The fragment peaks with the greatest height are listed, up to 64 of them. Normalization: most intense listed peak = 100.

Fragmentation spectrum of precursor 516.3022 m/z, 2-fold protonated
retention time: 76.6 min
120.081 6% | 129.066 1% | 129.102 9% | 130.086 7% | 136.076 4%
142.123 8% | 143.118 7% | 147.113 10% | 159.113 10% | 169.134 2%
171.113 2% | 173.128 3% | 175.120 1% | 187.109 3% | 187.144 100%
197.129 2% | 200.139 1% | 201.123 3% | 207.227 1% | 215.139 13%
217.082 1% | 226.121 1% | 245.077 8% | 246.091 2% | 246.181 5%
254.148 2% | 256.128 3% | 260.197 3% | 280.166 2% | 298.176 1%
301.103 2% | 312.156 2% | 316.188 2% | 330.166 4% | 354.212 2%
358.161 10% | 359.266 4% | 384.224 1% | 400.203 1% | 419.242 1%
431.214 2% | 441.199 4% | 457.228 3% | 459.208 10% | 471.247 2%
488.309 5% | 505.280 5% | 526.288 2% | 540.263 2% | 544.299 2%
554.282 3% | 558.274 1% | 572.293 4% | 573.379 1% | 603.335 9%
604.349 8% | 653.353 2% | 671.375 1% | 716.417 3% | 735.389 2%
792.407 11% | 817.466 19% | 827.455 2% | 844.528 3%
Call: TITIDELVK
Conf.: 99%
Theoretical neutral mass: 1030.5910 Da
Bond coverage: 7 of 8
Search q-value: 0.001
Neutral mass: 1030.590 Da
Order not shown by the fragments: T1-I2
Labelled peaks: 129.102 -> y1-H2O, 130.086 -> y1-NH3, 147.113 -> y1, 187.144 -> a2, 197.129 -> b2-H2O, 215.139 -> b2, 217.082 -> int. DE-CO, 245.077 -> int. DE, 246.181 -> y2, 298.176 -> b3-H2O, 312.156 -> int. TID-H2O, 316.188 -> b3, 330.166 -> int. TID, 358.161 -> int. IDE, 359.266 -> y3, 457.228 -> int. DELV, 459.208 -> int. TIDE, 471.247 -> int. IDEL, 488.309 -> y4, 526.288 -> b5-H2O, 544.299 -> b5, 603.335 -> y5, 716.417 -> y6, 817.466 -> y7

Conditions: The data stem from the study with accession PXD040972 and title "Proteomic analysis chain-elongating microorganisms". Protease for the digest: trypsin. Mass spectrometer: Q Exactive. Fragmentation method: HCD.